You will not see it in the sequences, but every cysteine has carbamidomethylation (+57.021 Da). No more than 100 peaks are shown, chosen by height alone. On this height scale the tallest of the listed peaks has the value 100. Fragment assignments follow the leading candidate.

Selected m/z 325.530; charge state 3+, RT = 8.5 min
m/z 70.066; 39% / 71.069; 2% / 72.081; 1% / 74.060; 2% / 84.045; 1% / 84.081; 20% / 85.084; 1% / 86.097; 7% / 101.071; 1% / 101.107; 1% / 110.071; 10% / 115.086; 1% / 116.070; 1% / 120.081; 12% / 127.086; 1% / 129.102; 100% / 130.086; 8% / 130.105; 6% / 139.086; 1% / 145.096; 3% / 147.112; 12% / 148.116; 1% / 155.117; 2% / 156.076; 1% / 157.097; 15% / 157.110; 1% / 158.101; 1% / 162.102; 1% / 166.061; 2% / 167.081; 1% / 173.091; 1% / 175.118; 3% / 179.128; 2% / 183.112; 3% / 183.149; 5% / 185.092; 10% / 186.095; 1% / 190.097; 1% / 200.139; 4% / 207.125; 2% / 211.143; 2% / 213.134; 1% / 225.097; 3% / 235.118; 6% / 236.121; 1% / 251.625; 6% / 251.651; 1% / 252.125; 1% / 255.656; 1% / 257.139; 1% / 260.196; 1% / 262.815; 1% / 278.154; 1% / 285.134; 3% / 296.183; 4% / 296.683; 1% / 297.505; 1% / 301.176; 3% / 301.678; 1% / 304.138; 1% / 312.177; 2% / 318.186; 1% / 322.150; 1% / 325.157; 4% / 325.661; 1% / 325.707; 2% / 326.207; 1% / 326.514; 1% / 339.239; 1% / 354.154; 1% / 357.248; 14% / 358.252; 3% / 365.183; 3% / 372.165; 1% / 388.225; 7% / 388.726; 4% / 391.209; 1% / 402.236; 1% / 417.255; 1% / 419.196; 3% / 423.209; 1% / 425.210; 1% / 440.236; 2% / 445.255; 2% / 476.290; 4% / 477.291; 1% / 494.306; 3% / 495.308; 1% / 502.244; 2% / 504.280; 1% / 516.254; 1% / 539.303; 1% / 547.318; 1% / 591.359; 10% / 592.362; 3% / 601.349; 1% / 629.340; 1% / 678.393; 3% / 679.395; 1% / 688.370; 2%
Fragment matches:
- y1 +K, 147.11
- y1 2+, 74.06
- y2 +I, 260.20
- y3 +P, 357.25
- y3 2+, 179.13
- y4 +H, 494.31
- y5 +P, 591.36
- y5 2+, 296.18
- y6 +S, 678.39
- y7 2+ +P, 388.23
- b2 +AK, 200.14
- y1-H2O, 129.10
- y1-NH3, 130.09
- y3-H2O, 339.24
- b2-NH3, 183.11
- internal SPH-H2O, 304.14
- internal SPH, 322.15
- internal PHPI, 445.26
- internal PSPHP, 516.25
- internal PSPHPI, 629.34
- Imm-P, 70.07
- Imm-K-NH3, 84.08
- Imm-L/I, 86.10
- Imm-K, 101.11
- Imm-H, 110.07
- Imm-P isotope, 71.07
- Imm-K-NH3 isotope, 85.08
- y1-H2O isotope, 130.11
- y1 isotope, 148.12
- y5 2+ isotope, 296.68
- y3 isotope, 358.25
- y7 2+ isotope, 388.73
- y4 isotope, 495.31
- y5 isotope, 592.36
- y6 isotope, 679.40
Candidate: AKPSPHPIK (0.99)
Formula: C45H75N13O11
Calculated mass: 973.5709 Da
Intensity explained: 68%
From protein: MYND-type zinc finger-containing chromatin reader ZMYND8 (ZMYND8, Q9ULU4)
Protein positions: 679-687
Observed mass: 973.568 Da
Stretches of unproven order: A1-K2

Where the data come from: The specimen is from Homo sapiens. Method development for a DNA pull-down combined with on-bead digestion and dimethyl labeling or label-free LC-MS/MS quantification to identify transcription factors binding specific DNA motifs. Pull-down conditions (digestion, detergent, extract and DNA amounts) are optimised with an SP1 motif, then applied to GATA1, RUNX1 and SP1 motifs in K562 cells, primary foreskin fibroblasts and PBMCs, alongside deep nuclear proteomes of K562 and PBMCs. Conditions of this sample: strain: K562; treatment: none (nuclear proteome); extract: nuclear extract, FASP digest; method: label-free, SAX fractionation; fraction: SAX pH 11. The digest was prepared with trypsin. Peptides were fragmented with HCD.